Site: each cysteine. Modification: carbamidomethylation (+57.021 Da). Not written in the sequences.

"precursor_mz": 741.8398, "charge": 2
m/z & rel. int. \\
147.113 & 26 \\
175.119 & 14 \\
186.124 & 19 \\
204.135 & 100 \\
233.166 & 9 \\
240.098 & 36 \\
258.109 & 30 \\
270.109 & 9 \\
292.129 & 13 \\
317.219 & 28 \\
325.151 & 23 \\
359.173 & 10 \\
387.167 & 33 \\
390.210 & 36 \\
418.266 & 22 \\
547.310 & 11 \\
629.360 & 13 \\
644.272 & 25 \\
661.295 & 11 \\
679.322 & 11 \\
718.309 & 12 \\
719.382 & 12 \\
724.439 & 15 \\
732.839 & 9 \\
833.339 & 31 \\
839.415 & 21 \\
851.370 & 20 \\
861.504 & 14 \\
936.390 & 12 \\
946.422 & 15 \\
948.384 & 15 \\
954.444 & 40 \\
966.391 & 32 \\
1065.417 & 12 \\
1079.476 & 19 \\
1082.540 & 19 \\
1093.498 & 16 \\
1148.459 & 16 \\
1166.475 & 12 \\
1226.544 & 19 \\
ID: [Gln->pyro-Glu]-QASMKDYEETIGK
Assignment confidence: 0.99
Mods: cyclisation to pyroglutamate on the N-terminus | Formula: C63H99N15O24S | Calculated monoisotopic mass: 1481.6708 Da | Mass error: -3.9 ppm | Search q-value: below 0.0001 | Protein: Alpha-aminoadipic semialdehyde dehydrogenase (Aldh7a1, Q64057) | Location: 82-94
Ion assignments: y_1 at 147.113, y_2-H2O at 186.124, y_2 at 204.135, b_3 at 270.109, y_3 at 317.219, y_4 at 418.266, y_5 at 547.310, b_6 at 644.272, precursor-H2O^2+ at 732.839, y_7 at 839.415, y_8 at 954.444, b_9 at 1065.417, y_9 at 1082.540, b_10-H2O at 1148.459, b_10 at 1166.475

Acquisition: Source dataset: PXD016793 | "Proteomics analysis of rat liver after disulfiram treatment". Sample: Rattus norvegicus. Recorded for this sample: strain: Sprague-Dawley; material: liver; treatment: none (standard diet alone); dose: 0 mg/kg body weight; medium: standard diet; time: 12 weeks. The proteins were cleaved with trypsin. Which instrument and fragmentation? Q Exactive and HCD.